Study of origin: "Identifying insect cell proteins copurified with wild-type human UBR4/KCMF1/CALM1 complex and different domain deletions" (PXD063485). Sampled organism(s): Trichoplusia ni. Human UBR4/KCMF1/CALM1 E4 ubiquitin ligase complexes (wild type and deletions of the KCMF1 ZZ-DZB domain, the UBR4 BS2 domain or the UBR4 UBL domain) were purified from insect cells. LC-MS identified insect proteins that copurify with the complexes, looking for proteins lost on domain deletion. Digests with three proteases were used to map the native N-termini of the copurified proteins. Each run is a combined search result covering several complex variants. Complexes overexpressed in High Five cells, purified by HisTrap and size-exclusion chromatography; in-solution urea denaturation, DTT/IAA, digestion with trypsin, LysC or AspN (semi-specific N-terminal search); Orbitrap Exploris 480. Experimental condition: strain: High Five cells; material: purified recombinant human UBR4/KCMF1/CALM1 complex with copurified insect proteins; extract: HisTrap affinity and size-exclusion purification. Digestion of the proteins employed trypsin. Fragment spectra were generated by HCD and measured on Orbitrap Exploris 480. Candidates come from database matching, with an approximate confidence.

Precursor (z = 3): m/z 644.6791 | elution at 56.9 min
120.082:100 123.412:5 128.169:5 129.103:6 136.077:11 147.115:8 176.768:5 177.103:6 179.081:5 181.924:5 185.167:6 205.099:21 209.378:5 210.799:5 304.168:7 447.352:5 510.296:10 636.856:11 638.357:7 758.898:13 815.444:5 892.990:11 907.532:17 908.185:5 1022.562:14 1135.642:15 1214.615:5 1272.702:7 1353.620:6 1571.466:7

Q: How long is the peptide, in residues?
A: 17 residues long.

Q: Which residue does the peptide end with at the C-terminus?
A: Lysine, K.

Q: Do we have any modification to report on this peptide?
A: No, none.

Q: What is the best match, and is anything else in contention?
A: FGVINEHLDGLVQSYLK (almost certain)

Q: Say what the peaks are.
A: [(120.082, "immonium F"), (205.099, "b2"), (907.532, "y8"), (1135.642, "y10"), (1022.562, "y9"), (136.077, "immonium Y"), (636.856, "y11^2+"), (892.990, "y16^2+"), (510.296, "y4"), (147.115, "y1"), (638.357, "y5"), (1272.702, "y11"), (304.168, "b3"), (177.103, "a2"), (129.103, "y1-H2O")]